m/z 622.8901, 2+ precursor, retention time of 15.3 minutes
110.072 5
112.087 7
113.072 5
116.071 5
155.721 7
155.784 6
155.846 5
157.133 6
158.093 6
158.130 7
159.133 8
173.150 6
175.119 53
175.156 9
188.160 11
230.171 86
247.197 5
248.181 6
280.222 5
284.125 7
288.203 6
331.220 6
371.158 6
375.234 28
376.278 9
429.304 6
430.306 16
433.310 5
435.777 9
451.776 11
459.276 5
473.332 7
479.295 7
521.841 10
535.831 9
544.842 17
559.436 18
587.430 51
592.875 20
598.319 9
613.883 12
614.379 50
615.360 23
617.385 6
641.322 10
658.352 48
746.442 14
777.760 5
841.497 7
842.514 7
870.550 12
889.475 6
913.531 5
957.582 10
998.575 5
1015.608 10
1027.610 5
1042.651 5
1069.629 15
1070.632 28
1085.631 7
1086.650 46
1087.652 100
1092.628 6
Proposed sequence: [+229.1629]-K[+229.1629]PGESLR
How sure: moderate, 75%
Not ruled out: none in contention
Neutral mass: 1243.766 Da
Peak annotations:
| m/z | ion |
|---|---|
| 230.171 | cleaved tag |
| 175.119 | y1 |
| 587.430 | b1 |
| 614.379 | p-NH3²⁺ |
| 658.352 | y6 |
| 375.234 | y3 |
| 559.436 | a1 |
| 613.883 | p-H2O²⁺ |
| 870.550 | b4 |
| 641.322 | y6-NH3 |
| 957.582 | b5 |
| 435.777 | b4²⁺ |
| 535.831 | b6²⁺ |
| 112.087 | immonium R-NH3 |
| 479.295 | b5²⁺ |
| 284.125 | int PGE |
| 288.203 | y2 |
| 371.158 | int PGES |
| 158.093 | y1-NH3 |

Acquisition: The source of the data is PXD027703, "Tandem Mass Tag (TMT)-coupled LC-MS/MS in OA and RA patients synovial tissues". The biological material was derived from Homo sapiens. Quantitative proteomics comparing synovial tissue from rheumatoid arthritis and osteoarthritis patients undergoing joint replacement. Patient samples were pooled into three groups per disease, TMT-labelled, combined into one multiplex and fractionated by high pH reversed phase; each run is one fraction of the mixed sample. Recorded for this sample: run type: fraction series; material: synovial tissue; mixed groups: rheumatoid arthritis pools and osteoarthritis pools; extract: high pH reversed-phase peptide fraction. Cleaved with trypsin. The instrument in this experiment was Q Exactive; ions were fragmented by HCD.